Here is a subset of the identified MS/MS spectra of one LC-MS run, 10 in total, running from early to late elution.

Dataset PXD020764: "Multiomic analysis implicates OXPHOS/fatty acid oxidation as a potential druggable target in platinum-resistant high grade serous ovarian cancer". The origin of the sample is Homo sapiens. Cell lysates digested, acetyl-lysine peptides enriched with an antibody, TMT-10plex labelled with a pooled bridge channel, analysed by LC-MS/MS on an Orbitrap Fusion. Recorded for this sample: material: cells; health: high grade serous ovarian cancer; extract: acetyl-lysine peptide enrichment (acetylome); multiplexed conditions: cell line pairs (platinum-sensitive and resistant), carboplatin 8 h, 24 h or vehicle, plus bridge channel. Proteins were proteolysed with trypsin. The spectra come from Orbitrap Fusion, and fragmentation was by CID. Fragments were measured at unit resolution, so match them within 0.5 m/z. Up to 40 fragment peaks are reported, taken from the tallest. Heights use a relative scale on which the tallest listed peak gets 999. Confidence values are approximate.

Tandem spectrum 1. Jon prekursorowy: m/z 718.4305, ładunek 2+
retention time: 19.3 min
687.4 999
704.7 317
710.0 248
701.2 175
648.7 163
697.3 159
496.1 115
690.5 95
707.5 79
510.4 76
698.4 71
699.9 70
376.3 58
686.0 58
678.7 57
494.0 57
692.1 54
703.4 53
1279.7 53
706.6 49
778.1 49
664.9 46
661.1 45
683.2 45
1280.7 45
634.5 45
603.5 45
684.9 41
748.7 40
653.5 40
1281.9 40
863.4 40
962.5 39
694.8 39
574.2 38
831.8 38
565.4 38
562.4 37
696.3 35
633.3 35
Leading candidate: (+229.16)-SSK(+42.01)TQASVK(+229.16)
Match probability: 90%
PTMs: a TMT 6/10/11-plex tag on the N-terminus, acetylation on K3 and a TMT 6/10/11-plex tag on K9
Formula: C56[13C]8H112N14[15N]2O20
Calculated mass: 1434.8448 Da
Precursor mass error: +1.2 ppm
Backbone bonds with an ion: 3 of 8
Protein: SAFB-like transcription modulator (SLTM, Q9NWH9)
Location: 492-500
Taxon: Homo sapiens
Observed mass: 1434.846 Da
Order not fixed by the main ion series: S1-K3, T4-Q5, S7-K9
Fragment assignments: 574.2 = b3, 562.4 = y3, 633.3 = y4

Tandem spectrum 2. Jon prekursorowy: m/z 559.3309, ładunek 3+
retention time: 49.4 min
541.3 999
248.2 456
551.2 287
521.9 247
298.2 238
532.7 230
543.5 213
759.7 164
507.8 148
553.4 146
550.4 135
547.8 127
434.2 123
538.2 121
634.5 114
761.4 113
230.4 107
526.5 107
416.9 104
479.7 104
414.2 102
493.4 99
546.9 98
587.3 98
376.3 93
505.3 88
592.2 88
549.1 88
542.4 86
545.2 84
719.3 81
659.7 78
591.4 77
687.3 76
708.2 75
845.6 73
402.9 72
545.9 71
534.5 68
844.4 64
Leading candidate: (+229.16)-RFEK(+42.01)PLEEK(+229.16)
Match probability: 90%
PTMs: a TMT 6/10/11-plex tag on the N-terminus, acetylation on K4 and a TMT 6/10/11-plex tag on K9
Formula: C71[13C]8H128N16[15N]2O21
Calculated mass: 1674.9711 Da
Precursor mass error: -0.1 ppm
Backbone bonds with an ion: 5 of 8
Protein: SERPINE1 mRNA-binding protein 1 (SERBP1, Q8NC51)
Location: 137-145
Taxon: Homo sapiens
Observed mass: 1674.971 Da
Order not fixed by the main ion series: R1-E3, P5-L6
Fragment assignments: 521.9 = b6++, 507.8 = y6++, 553.4 = precursor-H2O+++, 634.5 = y3 or a3, 416.9 = b4++, 376.3 = y1, 505.3 = y2, 844.4 = y5

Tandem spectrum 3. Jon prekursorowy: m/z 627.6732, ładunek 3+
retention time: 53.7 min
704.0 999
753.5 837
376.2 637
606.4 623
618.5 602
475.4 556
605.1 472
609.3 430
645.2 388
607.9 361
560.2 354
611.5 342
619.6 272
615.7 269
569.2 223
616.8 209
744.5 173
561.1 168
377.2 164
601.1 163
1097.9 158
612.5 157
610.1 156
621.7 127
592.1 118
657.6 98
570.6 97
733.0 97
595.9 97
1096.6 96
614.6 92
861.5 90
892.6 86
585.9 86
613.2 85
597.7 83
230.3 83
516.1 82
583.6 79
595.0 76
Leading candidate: (+229.16)-MDETDASSAVK(+42.01)VK(+229.16)
Match probability: 99%
PTMs: a TMT 6/10/11-plex tag on the N-terminus, acetylation on K11 and a TMT 6/10/11-plex tag on K13
Formula: C74[13C]8H139N17[15N]2O28S
Calculated mass: 1879.9967 Da
Precursor mass error: +0.6 ppm
Backbone bonds with an ion: 5 of 12
Protein: TAR DNA-binding protein 43 (TARDBP, Q13148)
Location: 85-97
Taxon: Homo sapiens
Observed mass: 1879.998 Da
Order not fixed by the main ion series: M1-E3, T4-A9
Fragment assignments: 753.5 = b12++, 376.2 = y1, 618.5 = b10++, 475.4 = y2, 605.1 = b3, 645.2 = y3, 560.2 = b9-H2O++, 569.2 = b9++, 744.5 = y4, 377.2 = y1 13C, 621.7 = precursor-H2O+++

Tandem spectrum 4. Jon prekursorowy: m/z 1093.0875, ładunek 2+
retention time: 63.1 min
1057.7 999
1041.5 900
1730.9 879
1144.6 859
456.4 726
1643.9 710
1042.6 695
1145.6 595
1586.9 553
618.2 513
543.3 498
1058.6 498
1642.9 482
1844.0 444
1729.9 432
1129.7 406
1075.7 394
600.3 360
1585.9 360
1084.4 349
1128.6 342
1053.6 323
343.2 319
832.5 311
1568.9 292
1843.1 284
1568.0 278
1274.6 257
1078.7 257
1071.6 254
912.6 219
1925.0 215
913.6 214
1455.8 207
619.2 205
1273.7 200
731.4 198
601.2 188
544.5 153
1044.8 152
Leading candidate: (+229.16)-LLSGPSQESPQTLGK(+42.01)ESR
Match probability: 99%
PTMs: a TMT 6/10/11-plex tag on the N-terminus and acetylation on K15
Formula: C90[13C]4H158N25[15N]O33
Calculated mass: 2184.1589 Da
Precursor mass error: +0.7 ppm
Backbone bonds with an ion: 10 of 17
Protein: DNA-binding protein REPIN1 (REPIN1, Q9BWE0)
Location: 19-36
Taxon: Homo sapiens
Observed mass: 2184.160 Da
Order not fixed by the main ion series: P5-Q7, P10-Q11, G14-R18
Fragment assignments: 1057.7 = y9, 1041.5 = b8, 1144.6 = y10, 456.4 = b2, 1042.6 = b8 13C, 1145.6 = y10 13C, 618.2 = y5, 543.3 = b3, 1058.6 = y9 13C, 1642.9 = y15, 1729.9 = y16, 600.3 = b4, 1585.9 = y14, 1084.4 = precursor-H2O++, 1128.6 = b9, 343.2 = b1, 832.5 = y7, 1568.9 = y14-NH3, 1843.1 = y17, 1568.0 = b13, 912.6 = b7, 619.2 = y5 13C, 1273.7 = y11, 731.4 = y6, 601.2 = b4 13C, 544.5 = b3 13C

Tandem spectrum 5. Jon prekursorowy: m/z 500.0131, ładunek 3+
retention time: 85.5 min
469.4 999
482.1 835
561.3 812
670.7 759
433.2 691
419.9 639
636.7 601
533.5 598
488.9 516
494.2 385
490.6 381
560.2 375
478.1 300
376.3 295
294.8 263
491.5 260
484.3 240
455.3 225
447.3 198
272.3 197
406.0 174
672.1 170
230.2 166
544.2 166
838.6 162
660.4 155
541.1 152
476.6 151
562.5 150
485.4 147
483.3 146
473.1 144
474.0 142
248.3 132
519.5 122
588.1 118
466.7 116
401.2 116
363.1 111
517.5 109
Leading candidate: (+229.16)-RLLLLVQGK(+229.16)
Match probability: 99%
PTMs: a TMT 6/10/11-plex tag on the N-terminus and a TMT 6/10/11-plex tag on K9
Formula: C64[13C]8H130N16[15N]2O15
Calculated mass: 1497.0172 Da
Precursor mass error: +0.2 ppm
Backbone bonds with an ion: 5 of 8
Protein: Nucleolar protein 3 (NOL3, O60936)
Location: 60-68
Taxon: Homo sapiens
Observed mass: 1497.017 Da
Order not fixed by the main ion series: R1-L4
Fragment assignments: 469.4 = b6++, 561.3 = y3, 433.2 = y2, 419.9 = b5++, 533.5 = b7++, 494.2 = precursor-H2O+++, 376.3 = y1, 838.6 = b5, 660.4 = y4, 562.5 = y3 13C, 363.1 = b4++

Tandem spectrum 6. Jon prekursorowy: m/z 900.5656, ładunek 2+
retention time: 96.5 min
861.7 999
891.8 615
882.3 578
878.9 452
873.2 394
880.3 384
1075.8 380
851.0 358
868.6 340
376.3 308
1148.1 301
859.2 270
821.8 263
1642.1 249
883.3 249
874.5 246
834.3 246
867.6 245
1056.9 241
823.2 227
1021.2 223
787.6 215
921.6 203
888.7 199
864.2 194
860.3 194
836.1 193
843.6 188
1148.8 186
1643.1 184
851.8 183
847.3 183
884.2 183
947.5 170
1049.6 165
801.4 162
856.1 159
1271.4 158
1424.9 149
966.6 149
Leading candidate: (+229.16)-RVVGVLLGSWQK(+229.16)
Match probability: 90%
PTMs: a TMT 6/10/11-plex tag on the N-terminus and a TMT 6/10/11-plex tag on K12
Formula: C78[13C]8H144N20[15N]2O19
Calculated mass: 1799.1187 Da
Precursor mass error: -1.2 ppm
Backbone bonds with an ion: 3 of 11
Protein: 26S proteasome non-ATPase regulatory subunit 7 (PSMD7, P51665)
Location: 34-45
Taxon: Homo sapiens
Observed mass: 1799.117 Da
Order not fixed by the main ion series: R1-L6, G8-Q11
Fragment assignments: 891.8 = precursor-H2O++, 376.3 = y1, 834.3 = y5, 947.5 = y6, 1424.9 = b11, 966.6 = b7

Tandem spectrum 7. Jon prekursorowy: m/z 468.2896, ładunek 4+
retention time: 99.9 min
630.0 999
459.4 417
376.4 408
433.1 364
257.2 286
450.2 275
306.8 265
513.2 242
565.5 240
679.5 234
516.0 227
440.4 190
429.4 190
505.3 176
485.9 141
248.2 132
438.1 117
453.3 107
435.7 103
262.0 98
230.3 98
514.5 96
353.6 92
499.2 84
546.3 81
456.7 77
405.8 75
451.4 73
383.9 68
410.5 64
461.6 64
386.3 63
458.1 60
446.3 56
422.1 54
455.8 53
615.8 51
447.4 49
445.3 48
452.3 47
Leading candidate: (+229.16)-RSLLSMLVEVHK(+229.16)
Match probability: 99%
PTMs: a TMT 6/10/11-plex tag on the N-terminus and a TMT 6/10/11-plex tag on K12
Formula: C78[13C]8H150N20[15N]2O21S
Calculated mass: 1869.1276 Da
Precursor mass error: +0.9 ppm
Backbone bonds with an ion: 7 of 11
Protein: Carboxypeptidase D (CPD, O75976)
Location: 1202-1213
Taxon: Homo sapiens
Observed mass: 1869.129 Da
Order not fixed by the main ion series: S2-M6
Fragment assignments: 630.0 = b9++, 459.4 = b6++, 376.4 = y1, 257.2 = y2++, 450.2 = b6-H2O++, 306.8 = y3++, 513.2 = y2, 565.5 = b8++, 679.5 = b10++, 516.0 = b7++, 499.2 = b11+++, 386.3 = b1, 445.3 = a2

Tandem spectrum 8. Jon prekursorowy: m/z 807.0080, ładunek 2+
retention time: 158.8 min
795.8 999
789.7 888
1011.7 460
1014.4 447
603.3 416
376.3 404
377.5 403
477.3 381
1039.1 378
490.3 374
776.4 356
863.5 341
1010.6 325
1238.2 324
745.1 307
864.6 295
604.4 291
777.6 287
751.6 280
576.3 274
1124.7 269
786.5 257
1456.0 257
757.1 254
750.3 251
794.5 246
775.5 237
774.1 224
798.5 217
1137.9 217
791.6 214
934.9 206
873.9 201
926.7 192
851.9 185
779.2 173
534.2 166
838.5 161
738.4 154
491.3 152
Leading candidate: (+229.16)-FLLFSSLVTK(+229.16)
Match probability: 99%
PTMs: a TMT 6/10/11-plex tag on the N-terminus and a TMT 6/10/11-plex tag on K10
Formula: C73[13C]8H131N13[15N]2O18
Calculated mass: 1612.0006 Da
Precursor mass error: +0.5 ppm
Backbone bonds with an ion: 7 of 9
Observed mass: 1612.001 Da
Order not fixed by the main ion series: F1-L2, S6-L7
Fragment assignments: 603.3 = b3, 376.3 = y1, 477.3 = y2, 490.3 = b2, 776.4 = y5, 863.5 = y6, 1010.6 = y7, 576.3 = y3, 750.3 = b4, 491.3 = b2 13C

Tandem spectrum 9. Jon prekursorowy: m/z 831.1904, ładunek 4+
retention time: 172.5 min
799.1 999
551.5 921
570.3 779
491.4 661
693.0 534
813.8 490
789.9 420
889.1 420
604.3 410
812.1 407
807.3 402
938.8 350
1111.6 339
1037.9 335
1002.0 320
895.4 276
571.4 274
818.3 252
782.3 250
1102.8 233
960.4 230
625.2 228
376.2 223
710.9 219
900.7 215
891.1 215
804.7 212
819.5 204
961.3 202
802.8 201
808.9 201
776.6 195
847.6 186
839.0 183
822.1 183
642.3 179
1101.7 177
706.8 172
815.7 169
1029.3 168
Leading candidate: (+229.16)-NLIPFDQMTIEDLNEAFPETK(+42.01)LDK(+229.16)
Match probability: 90%
PTMs: a TMT 6/10/11-plex tag on the N-terminus, acetylation on K21 and a TMT 6/10/11-plex tag on K24
Formula: C144[13C]8H239N31[15N]2O47S
Calculated mass: 3320.7256 Da
Precursor mass error: +2.1 ppm
Backbone bonds with an ion: 8 of 23
Protein: ATP synthase peripheral stalk subunit d, mitochondrial (ATP5PD, O75947)
Location: 124-147
Taxon: Homo sapiens
Observed mass: 3320.732 Da
Order not fixed by the main ion series: N1-I3, P4-I10, E11-E15, P18-K21
Fragment assignments: 551.5 = y7++, 570.3 = b3, 491.4 = y2, 604.3 = y3, 1111.6 = b17++, 1037.9 = b16++, 1002.0 = b15++, 571.4 = b3 13C, 960.4 = y14++, 376.2 = y1, 1101.7 = y7

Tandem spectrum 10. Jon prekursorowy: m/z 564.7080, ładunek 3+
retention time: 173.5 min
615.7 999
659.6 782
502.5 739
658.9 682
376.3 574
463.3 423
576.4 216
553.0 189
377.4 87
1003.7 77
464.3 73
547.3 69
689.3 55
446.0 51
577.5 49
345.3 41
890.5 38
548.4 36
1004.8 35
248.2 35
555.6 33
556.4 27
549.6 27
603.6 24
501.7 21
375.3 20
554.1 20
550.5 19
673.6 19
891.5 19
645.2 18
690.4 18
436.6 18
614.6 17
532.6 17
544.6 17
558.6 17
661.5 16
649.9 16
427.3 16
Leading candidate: (+229.16)-ILFSSLILISK(+229.16)
Match probability: 99%
PTMs: a TMT 6/10/11-plex tag on the N-terminus and a TMT 6/10/11-plex tag on K11
Formula: C76[13C]8H144N14[15N]2O19
Calculated mass: 1691.1003 Da
Precursor mass error: +1.1 ppm
Backbone bonds with an ion: 6 of 10
Protein: Exportin-2 (CSE1L, P55060)
Location: 207-217
Taxon: Homo sapiens
Observed mass: 1691.102 Da
Order not fixed by the main ion series: I1-F3, S4-L6
Fragment assignments: 615.7 = b9++, 502.5 = b7++, 658.9 = b10++, 376.3 = y1, 463.3 = y2, 576.4 = y3, 377.4 = y1 13C, 1003.7 = b7, 464.3 = y2 13C, 689.3 = y4, 446.0 = b6++, 577.5 = y3 13C, 345.3 = y4++, 890.5 = b6, 1004.8 = b7 13C, 603.6 = b3, 891.5 = b6 13C